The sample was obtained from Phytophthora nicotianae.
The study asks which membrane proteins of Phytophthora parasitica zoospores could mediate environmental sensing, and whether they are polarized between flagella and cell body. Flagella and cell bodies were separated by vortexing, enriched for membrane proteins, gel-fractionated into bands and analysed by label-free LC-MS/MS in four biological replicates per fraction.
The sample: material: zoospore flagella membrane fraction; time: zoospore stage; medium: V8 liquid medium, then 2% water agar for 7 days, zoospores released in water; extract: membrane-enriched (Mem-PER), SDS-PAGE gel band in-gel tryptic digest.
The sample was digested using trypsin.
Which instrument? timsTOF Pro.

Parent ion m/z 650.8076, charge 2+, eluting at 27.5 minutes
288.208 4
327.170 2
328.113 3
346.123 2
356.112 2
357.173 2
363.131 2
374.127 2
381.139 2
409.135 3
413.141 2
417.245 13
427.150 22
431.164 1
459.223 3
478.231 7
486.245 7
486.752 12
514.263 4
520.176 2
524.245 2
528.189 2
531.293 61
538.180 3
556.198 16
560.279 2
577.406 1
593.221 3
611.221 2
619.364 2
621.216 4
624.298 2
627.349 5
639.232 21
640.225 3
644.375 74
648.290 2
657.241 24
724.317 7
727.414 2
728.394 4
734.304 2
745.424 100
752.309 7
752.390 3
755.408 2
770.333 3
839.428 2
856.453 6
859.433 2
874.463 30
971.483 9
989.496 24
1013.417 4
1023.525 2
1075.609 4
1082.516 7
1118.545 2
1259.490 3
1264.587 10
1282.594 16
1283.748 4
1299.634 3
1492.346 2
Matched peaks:
- 288.208: y2
- 417.245: y3
- 531.293: y4
- 644.375: y5
- 745.424: y6
- 874.463: y7
- 989.496: y8
- 1118.545: y9
- 427.150: b4
- 556.198: b5
- 657.241: b6
- 770.333: b7
- 1013.417: b9
- 514.263: y4-NH3
- 627.349: y5-NH3
- 727.414: y6-H2O
- 728.394: y6-NH3
- 856.453: y7-H2O
- 971.483: y8-H2O
- 486.245: y8-H2O²⁺
- 409.135: b4-H2O
- 538.180: b5-H2O
- 639.232: b6-H2O
- 640.225: b6-NH3
- 752.309: b7-H2O
Hits:
  [-17.0265]-QAEDETLNELR | 0.99
Monoisotopic mass: 1299.5943 Da | Mass error: +4.9 ppm | Bonds covered: 8 of 10 | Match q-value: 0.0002 | Measured neutral mass: 1299.601 Da | Residues whose order the peaks leave open: Q1-A2, L10-R11